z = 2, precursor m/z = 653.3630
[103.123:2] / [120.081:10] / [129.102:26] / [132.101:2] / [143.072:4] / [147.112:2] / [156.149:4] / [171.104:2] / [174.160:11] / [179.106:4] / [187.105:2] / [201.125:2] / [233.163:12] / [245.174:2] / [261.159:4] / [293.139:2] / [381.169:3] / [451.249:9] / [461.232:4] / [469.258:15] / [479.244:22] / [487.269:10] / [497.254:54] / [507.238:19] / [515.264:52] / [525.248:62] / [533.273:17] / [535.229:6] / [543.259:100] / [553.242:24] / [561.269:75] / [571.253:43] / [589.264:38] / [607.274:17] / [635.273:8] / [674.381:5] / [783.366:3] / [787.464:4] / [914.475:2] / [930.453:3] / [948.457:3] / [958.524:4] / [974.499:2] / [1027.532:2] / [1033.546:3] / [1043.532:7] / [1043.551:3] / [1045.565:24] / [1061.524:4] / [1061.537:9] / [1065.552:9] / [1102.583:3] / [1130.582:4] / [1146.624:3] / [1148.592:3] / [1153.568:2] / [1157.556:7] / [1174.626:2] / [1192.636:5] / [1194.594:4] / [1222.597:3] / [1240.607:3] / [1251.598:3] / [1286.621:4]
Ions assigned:
y1	132.101
y7	787.464
y9	958.524
y10	1045.565
y11	1192.636
b2	261.159
b9	974.499
b10	1061.537
b11	1174.626
b9-NH3²⁺	479.244
b10-H2O	1043.532
a2	233.163
a10	1033.546
a11	1146.624
imm. F	120.081
Suggested sequence: IFSGNRPTTSIL
Probability correct: 80%
Runners-up: something else 20%

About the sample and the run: Protein cleavage by trypsin.